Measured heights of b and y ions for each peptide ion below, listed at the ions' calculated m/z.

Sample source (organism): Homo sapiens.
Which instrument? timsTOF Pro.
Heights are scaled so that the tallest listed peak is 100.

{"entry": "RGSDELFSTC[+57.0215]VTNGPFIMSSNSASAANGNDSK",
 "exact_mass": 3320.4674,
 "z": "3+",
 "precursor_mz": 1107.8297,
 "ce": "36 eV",
 "mz_values": [1467.6533,1309.5615,1309.0865,1222.5294,1194.5333,1151.0173,1135.4974,1021.4545,1006.9639,993.4636,941.4436,934.4225,899.4072,884.9016,863.3854,805.3839,777.3467,776.3533,705.3162,634.2791,520.2361],
 "intensity_values": [33,29,37,30,38,56,16,38,5,23,54,29,59,54,21,28,46,32,76,100,36],
 "ion": ["b13","y14","b25++","y13","b22++","b21++","y12","y11","b18++","b9","b17++","y10","y18++","b16++","y9","b7","y16++","y8","y7","y6","y5"]}

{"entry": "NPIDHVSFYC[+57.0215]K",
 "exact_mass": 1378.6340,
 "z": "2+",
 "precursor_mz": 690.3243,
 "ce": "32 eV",
 "mz_values": [1073.5051,1055.4615,940.4346,910.4418,803.3756,704.3073,676.3413,617.2752,577.2729,440.2140,325.1870,307.1435],
 "intensity_values": [58,49,25,24,21,100,40,51,87,58,73,54],
 "ion": ["b9","y8","y7","b8","y6","y5","b6","y4","b5","b4","b3","y2"]}

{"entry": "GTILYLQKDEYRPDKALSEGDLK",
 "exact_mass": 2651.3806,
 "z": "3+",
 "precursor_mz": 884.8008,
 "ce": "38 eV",
 "mz_values": [1191.1210,1134.5790,1053.0472,996.5052,946.4993,846.9332,789.4505,648.3199,561.2878,548.3079,385.2445,375.2238,272.1605],
 "intensity_values": [42,64,37,46,35,88,7,32,59,100,60,96,91],
 "ion": ["y20++","y19++","y18++","y17++","b16++","b14++","b7","y6","y5","b5","b4","y3","b3"]}